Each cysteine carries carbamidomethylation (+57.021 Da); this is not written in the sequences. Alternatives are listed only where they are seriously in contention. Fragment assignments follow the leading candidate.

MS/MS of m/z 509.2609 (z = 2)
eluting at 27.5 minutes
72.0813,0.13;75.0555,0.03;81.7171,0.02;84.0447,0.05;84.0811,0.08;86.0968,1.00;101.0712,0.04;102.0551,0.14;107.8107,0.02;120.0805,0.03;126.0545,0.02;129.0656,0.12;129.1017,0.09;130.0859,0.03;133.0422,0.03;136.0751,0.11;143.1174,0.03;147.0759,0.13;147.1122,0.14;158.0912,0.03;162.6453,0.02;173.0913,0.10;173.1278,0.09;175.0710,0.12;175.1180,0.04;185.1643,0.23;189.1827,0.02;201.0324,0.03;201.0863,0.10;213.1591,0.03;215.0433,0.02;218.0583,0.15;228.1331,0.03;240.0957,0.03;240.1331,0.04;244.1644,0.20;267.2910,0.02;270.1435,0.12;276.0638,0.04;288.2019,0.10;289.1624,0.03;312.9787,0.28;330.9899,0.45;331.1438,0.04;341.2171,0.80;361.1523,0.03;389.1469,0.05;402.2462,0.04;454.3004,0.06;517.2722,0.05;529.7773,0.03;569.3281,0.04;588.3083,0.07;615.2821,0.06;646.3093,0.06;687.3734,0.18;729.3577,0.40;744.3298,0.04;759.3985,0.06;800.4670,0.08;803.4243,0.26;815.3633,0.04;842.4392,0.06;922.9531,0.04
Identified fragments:
- 86.0968: imm L/I
- 341.2171: y3
- 729.3577: y6
- 244.1644: y2
- 147.1122: y1
- 147.0759: a2
- 175.0710: b2
- 270.1435: b3-H2O
- 129.1017: y1-H2O
- 84.0811: imm K-NH3
- 842.4392: y7
- 454.3004: y4
- 389.1469: internal-ICD
- 276.0638: internal-CD
- 569.3281: y5
- 133.0422: imm C(cam)
- 130.0859: y1-NH3
- 361.1523: internal-SIC
Best candidate: SSICDIPPK as its M+1 isotope, probability 90%; or GCIVGQDIR, probability 5%
More than one peptide fits the precursor and some of the fragments.
Formula: C43H73N11O15S
Theoretical neutral mass: 1015.5008 Da
Observed mass: 1016.507 Da (M+1 peak)

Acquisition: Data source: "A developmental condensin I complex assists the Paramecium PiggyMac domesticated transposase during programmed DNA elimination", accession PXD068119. Sample organism: Paramecium tetraurelia. Digestion enzyme: trypsin. Note that the instrument was timsTOF Pro 2.